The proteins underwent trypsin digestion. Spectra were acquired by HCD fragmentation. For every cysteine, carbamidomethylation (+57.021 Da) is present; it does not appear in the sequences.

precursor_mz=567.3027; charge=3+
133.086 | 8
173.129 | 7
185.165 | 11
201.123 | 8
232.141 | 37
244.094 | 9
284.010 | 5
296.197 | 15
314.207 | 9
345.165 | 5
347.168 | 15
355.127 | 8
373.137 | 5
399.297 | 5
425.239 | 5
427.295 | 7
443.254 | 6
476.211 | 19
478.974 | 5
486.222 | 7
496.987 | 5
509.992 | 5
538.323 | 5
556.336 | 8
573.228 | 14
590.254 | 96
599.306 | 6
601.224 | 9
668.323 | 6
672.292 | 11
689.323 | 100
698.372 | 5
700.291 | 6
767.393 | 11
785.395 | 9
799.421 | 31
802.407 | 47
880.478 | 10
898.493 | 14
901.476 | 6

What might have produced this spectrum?
LSLLEQDVIVNEDGR (99%)

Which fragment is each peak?
689.323 (y6), 590.254 (y5), 802.407 (y7), 232.141 (y2), 799.421 (b7), 476.211 (y4), 347.168 (y3), 296.197 (b3-H2O), 898.493 (b8), 573.228 (y5-NH3), 672.292 (y6-NH3), 880.478 (b8-H2O), 785.395 (y14-NH3++), 244.094 (int QD), 314.207 (b3), 355.127 (int EQD-H2O), 201.123 (b2), 556.336 (b5), 486.222 (int LEQD), 173.129 (a2), 427.295 (b4), 443.254 (int SLLE), 901.476 (y8), 373.137 (int EQD), 345.165 (y6++), 399.297 (a4), 538.323 (b5-H2O)

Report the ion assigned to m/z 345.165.
For m/z 345.165, the assignment is y6++: the last 6 residues (VNEDGR), charge 2+.

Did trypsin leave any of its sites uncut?
Missed sites: 0.

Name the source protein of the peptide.
LON peptidase N-terminal domain and RING finger protein 1 (LONRF1, Q17RB8), residues 430 to 444.